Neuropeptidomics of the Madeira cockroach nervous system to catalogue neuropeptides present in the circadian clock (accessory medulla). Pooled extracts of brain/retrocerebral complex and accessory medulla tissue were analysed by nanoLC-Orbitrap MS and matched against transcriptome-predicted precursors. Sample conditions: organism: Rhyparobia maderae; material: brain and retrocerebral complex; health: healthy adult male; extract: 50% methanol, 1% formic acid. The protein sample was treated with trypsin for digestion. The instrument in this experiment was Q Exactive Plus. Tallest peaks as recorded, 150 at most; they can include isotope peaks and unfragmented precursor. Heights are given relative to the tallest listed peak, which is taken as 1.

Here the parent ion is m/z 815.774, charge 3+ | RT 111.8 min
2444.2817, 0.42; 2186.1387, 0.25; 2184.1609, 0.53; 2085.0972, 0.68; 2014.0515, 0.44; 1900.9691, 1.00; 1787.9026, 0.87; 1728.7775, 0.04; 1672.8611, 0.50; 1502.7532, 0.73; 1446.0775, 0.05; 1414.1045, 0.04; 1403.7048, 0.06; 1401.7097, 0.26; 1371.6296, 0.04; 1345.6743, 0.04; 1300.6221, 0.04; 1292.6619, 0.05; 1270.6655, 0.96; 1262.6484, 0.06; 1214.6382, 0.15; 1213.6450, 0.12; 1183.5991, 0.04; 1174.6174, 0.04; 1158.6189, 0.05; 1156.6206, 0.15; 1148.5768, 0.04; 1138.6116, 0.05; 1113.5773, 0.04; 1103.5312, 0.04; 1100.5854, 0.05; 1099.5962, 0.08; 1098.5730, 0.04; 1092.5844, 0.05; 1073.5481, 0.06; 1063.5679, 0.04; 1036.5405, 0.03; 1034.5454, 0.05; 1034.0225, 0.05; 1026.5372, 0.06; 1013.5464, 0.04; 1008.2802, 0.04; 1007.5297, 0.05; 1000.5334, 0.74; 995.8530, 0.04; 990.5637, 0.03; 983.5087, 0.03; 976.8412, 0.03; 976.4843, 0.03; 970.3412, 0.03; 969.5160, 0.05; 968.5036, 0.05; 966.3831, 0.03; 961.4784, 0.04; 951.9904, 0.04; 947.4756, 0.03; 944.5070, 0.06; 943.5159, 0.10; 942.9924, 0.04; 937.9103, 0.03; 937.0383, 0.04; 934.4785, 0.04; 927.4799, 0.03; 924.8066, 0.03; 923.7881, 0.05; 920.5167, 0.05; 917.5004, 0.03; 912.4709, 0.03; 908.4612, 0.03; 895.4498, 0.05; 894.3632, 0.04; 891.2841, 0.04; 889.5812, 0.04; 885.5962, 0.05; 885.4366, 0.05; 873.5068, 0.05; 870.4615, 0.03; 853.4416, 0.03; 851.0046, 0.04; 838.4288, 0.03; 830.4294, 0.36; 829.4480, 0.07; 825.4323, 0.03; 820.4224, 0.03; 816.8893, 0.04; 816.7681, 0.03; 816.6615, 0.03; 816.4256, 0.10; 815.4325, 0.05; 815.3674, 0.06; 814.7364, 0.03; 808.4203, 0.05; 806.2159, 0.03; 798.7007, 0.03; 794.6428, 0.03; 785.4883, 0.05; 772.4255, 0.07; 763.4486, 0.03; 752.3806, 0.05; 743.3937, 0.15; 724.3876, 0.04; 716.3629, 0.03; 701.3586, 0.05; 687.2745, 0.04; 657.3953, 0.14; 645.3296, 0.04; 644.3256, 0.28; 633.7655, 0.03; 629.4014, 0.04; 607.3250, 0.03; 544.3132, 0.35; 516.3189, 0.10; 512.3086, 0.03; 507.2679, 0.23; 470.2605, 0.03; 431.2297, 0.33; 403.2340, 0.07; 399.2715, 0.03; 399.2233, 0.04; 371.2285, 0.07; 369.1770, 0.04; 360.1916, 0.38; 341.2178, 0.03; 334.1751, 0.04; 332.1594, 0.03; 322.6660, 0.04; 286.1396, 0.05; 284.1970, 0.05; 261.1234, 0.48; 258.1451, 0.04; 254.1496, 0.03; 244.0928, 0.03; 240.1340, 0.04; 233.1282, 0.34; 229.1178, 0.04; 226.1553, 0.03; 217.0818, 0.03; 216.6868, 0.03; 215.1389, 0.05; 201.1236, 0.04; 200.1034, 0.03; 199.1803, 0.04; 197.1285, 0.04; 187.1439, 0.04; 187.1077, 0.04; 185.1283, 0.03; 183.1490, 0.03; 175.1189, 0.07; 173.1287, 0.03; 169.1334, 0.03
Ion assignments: 173.1287 (internal-LS-CO) | 175.1189 (y1) | 185.1283 (internal-AL) | 187.1077 (internal-SV) | 187.1439 (internal-IT-CO) | 197.1285 (internal-IT-H2O) | 201.1236 (internal-LS) | 215.1389 (internal-IT) | 229.1178 (internal-ID) | 233.1282 (a2) | 240.1340 (internal-GLS-H2O) | 258.1451 (internal-GLS) | 261.1234 (b2) | 284.1970 (internal-VAL) | 286.1396 (internal-IDG) | 322.6660 (y5++) | 334.1751 (internal-YVA) | 360.1916 (b3) | 399.2233 (internal-LIDG) | 403.2340 (a4) | 431.2297 (b4) | 507.2679 (y4) | 516.3189 (a5) | 544.3132 (b5) | 607.3250 (y12++) | 629.4014 (a6) | 644.3256 (y5) | 645.3296 (y5 isotope) | 657.3953 (b6) | 701.3586 (y14++) | 743.3937 (y6) | 772.4255 (b7) | 808.4203 (y16++) | 815.4325 (prec+++) | 829.4480 (b8) | 830.4294 (y7) | 885.4366 (y18-H2O++) | 943.5159 (y8) | 969.5160 (b20++) | 983.5087 (y9-NH3) | 1000.5334 (y9) | 1007.5297 (y20++) | 1034.5454 (y21-NH3++) | 1092.5844 (y22++) | 1099.5962 (y10) | 1138.6116 (y11-H2O) | 1156.6206 (y11) | 1174.6174 (b11) | 1213.6450 (y12) | 1214.6382 (y12 isotope) | 1270.6655 (y13) | 1345.6743 (b14) | 1401.7097 (y14) | 1502.7532 (y15) | 1672.8611 (y17) | 1787.9026 (y18) | 1900.9691 (y19) | 2014.0515 (y20) | 2085.0972 (y21) | 2184.1609 (y22) | 2444.2817 (prec)
Interpretation: PYVALIDGITMGGGVGLSVHGQFR with an M+1 precursor, 90%
Modified residues: none; Molecular formula: C110H174N30O31S; Theoretical neutral mass: 2443.2682 Da; Stretches of unproven order: P1-Y2, G21-F23